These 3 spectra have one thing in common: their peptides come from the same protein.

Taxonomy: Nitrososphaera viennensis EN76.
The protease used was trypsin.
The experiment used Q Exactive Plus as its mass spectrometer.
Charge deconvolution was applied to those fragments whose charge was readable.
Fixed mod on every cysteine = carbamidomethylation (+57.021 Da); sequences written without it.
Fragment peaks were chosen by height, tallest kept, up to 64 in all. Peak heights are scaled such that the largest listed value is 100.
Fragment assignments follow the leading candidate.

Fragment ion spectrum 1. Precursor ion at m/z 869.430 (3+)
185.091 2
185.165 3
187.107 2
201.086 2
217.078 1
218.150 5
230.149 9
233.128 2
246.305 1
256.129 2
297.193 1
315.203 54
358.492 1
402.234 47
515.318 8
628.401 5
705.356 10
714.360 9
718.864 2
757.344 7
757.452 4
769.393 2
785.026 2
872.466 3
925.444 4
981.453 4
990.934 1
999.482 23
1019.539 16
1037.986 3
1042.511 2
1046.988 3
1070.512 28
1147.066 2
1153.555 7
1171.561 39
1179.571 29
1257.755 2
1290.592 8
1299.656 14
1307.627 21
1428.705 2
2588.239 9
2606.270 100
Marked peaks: 185.091 int SP | 201.086 b2 | 218.150 y2 | 230.149 int TK | 256.129 int SPA | 297.193 y3-H2O | 315.203 y3 | 402.234 y4 | 515.318 y5 | 628.401 y6 | 705.356 b13-H2O++ | 714.360 b13++ | 757.344 b7 | 757.452 y7 | 872.466 y8 | 981.453 b9-H2O | 999.482 b9 | 1019.539 y9 | 1042.511 a10 | 1070.512 b10 | 1153.555 b11-H2O | 1171.561 b11 | 1179.571 y10 | 1290.592 y11-NH3 | 1299.656 b12 | 1307.627 y11 | 2606.270 parent
First choice: EAVERGDLEATKQCFDELISPAK (confidence 99%)

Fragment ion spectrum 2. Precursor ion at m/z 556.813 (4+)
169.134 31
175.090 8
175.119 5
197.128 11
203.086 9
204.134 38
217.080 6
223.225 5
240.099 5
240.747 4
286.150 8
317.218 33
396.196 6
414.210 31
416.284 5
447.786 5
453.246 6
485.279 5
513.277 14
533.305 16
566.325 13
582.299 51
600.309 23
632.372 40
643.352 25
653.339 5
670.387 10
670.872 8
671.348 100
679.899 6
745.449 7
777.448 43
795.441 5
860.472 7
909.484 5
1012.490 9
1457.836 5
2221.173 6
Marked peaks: 169.134 int PV-CO | 197.128 int PV | 204.134 y2 | 217.080 int SE | 286.150 b2 | 317.218 y3 | 396.196 b3-H2O | 414.210 b3 | 416.284 y4 | 453.246 int PVQQ | 513.277 b4 | 582.299 b5-H2O | 600.309 b5 | 643.352 a6 | 653.339 b6-H2O | 670.387 y12-H2O++ | 670.872 y12-NH3++ | 671.348 b6 | 745.449 y7 | 777.448 y14++ | 860.472 y8
First choice: ERQVSAPVQQLKDISEVLGK (confidence 99%)

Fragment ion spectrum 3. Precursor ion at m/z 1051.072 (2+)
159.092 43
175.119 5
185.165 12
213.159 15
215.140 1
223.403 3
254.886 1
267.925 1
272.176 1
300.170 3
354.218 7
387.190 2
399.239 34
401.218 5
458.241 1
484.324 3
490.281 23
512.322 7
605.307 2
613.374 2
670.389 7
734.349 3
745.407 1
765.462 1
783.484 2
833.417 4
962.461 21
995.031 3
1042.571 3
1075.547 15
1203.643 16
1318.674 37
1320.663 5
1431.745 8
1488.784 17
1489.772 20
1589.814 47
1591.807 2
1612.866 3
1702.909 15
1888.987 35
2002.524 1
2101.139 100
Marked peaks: 159.092 W immonium | 175.119 y1 | 185.165 a2 | 213.159 b2 | 215.140 int LT | 272.176 int WL-CO | 300.170 int WL | 387.190 int TGID | 399.239 b3 | 401.218 int WLT | 458.241 int WLTG | 490.281 y4 | 512.322 b4 | 605.307 y5 | 613.374 b5 | 670.389 b6 | 734.349 y6 | 765.462 b7-H2O | 783.484 b7 | 833.417 y7 | 962.461 y8 | 1042.571 parent-NH3++ | 1075.547 y9 | 1203.643 y10 | 1318.674 y11 | 1431.745 y12 | 1488.784 y13 | 1589.814 y14 | 1702.909 y15 | 1888.987 y16 | 2101.139 parent
First choice: IVWLTGIDKIEVEDAIMR (confidence 99%)

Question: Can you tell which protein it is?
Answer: TPR repeat protein (NVIE_008090, A0A060HN84).

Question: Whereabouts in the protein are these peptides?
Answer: IVWLTGIDKIEVEDAIMR (209-226), ERQVSAPVQQLKDISEVLGK (270-289), EAVERGDLEATKQCFDELISPAK (292-314).

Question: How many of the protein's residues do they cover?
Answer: The peptides include 61 of the 374 residues of the protein (16%).